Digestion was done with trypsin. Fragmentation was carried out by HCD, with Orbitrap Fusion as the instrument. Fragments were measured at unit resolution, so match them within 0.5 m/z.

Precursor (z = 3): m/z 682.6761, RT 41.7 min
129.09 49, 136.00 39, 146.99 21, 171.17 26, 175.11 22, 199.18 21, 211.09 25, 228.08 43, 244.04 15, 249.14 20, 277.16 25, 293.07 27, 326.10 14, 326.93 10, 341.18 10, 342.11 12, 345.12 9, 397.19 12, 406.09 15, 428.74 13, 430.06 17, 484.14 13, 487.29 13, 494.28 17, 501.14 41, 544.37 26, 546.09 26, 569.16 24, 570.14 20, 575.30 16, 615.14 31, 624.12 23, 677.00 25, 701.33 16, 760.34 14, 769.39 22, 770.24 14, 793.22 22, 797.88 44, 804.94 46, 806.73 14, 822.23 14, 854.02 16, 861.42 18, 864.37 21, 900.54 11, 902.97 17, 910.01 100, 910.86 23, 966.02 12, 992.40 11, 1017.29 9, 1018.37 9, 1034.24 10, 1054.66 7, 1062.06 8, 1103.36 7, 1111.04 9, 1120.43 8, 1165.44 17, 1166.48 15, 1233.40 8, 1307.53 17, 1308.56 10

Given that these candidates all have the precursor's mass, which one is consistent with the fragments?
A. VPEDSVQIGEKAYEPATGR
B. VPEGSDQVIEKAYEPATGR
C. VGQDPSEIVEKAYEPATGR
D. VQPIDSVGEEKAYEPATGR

Which one? D, VQPIDSVGEEKAYEPATGR. Match counts for b and y ions: 11 for A, 10 for B, 8 for C and 13 for D.

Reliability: very high, 99%
Ions assigned:
mz,ion
136.00,imm(Y)
175.11,y1
211.09,b2-NH3
228.08,b2
397.19,y7++
501.14,y5
793.22,y7
804.94,y15++
861.42,y16++
864.37,y8
910.01,y17++
992.40,y9
1054.66,b10
1103.36,y10-H2O
1233.40,y11-NH3
1307.53,y12
1308.56,y12 13C